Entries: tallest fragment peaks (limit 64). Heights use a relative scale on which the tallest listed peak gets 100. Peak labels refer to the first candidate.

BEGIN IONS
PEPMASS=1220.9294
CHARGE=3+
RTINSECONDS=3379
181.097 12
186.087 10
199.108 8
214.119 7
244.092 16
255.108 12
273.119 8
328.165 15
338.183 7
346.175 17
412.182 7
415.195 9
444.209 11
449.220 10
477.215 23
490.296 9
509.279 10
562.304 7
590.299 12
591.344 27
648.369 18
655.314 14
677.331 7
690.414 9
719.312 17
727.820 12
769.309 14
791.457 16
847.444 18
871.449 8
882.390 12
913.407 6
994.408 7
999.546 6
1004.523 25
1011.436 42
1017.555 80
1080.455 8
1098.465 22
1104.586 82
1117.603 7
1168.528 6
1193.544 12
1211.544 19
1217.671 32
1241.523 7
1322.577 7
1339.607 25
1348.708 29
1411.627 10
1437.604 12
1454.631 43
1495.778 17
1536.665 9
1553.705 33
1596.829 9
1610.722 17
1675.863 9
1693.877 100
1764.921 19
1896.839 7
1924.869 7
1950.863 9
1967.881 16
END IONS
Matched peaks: 490.296 y5 | 591.344 y6 +T | 690.414 y7 +V | 791.457 y8 +T | 1017.555 y10 +PE | 509.279 y10^2 | 1104.586 y11 +S | 1217.671 y12 +I | 1348.708 y13 +M | 1495.778 y14 +F | 1596.829 y15 +T | 1693.877 y16 +P | 847.444 y16^2 | 1764.921 y17 +A | 214.119 b2 +(carb)-GI | 769.309 b7 | 882.390 b8 +L | 1011.436 b9 +E | 1098.465 b10 +S | 1211.544 b11 +L | 1339.607 b12 +Q | 1454.631 b13 +D | 727.820 b13^2 | 1553.705 b14 +V | 1610.722 b15 +G | 913.407 b17^2 +QS | 1896.839 b18 +A | 1967.881 b19 +A | 999.546 y10-H2O | 1675.863 y16-H2O | 412.182 b4-H2O | 1080.455 b10-H2O | 1193.544 b11-H2O | 1322.577 b12-NH3 | 1437.604 b13-NH3 | 719.312 b13-NH3^2 | 1536.665 b14-NH3 | 1950.863 b19-NH3 | 181.097 internal PT-H2O | 186.087 internal GQ | 199.108 internal PT | 244.092 internal QD | 255.108 internal GQS-H2O | 273.119 internal GQS | 328.165 internal PTF-H2O | 338.183 internal SHL | 346.175 internal PTF | 444.209 internal SLQD | 477.215 internal PTFM | 590.299 internal PTFMI | 677.331 internal PTFMIS
Candidate: (carb)-GISEDSHLESLQDVGQSAAPTFMISPETVTGTGKK
Confidence: 0.99
Other candidates: none found
Modifications: carbamylation on the N-terminus
Theoretical neutral mass: 3659.7625 Da

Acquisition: The sample is from Homo sapiens. Sample conditions: clinical group: histologically normal; time: fetal; material: testis; extract: basic reversed-phase peptide fractionation; method: basic reversed-phase fractionation, LTQ Orbitrap Elite; fraction: 11. Peptides were produced with trypsin as the protease. Method used for fragmentation: HCD.